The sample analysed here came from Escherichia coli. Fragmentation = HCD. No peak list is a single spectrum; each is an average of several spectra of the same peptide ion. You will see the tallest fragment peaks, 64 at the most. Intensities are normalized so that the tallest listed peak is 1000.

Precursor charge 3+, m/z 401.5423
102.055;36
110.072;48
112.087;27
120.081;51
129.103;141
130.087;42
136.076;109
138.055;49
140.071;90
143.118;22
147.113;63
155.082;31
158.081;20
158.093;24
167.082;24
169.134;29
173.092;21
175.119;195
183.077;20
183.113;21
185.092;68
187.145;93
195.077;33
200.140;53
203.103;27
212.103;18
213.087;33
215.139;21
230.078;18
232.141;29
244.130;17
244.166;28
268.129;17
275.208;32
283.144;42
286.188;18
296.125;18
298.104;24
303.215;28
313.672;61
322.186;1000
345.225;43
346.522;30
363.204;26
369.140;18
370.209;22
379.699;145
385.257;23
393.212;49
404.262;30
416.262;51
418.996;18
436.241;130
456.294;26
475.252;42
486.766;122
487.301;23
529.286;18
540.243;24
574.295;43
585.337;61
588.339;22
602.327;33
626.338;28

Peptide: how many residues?
Number of residues: 10.

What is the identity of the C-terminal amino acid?
Arginine, R.

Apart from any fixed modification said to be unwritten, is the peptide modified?
The answer is no.

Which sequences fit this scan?
ETTLDPNTRR (0.99)

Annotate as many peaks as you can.
y1+	175.119
y5++	322.186
y6++	379.699
y7++	436.241
y8++	486.766
y1-NH3+	158.093
y4-NH3+	529.286
y5-NH3+	626.338
y5-NH3++	313.672
b2-H2O+	213.087
a1+	102.055
a2+	203.103
int(TL-CO)	187.145
int(PN)	212.103
int(TL)	215.139
imm(R-NH3)	112.087

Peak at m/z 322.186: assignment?
The ion observed at m/z 322.186 is y5++. It represents the last 5 residues (PNTRR), charge 2+.

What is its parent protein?
DNA topoisomerase 4 subunit B (parE, P20083), residues 576 to 585.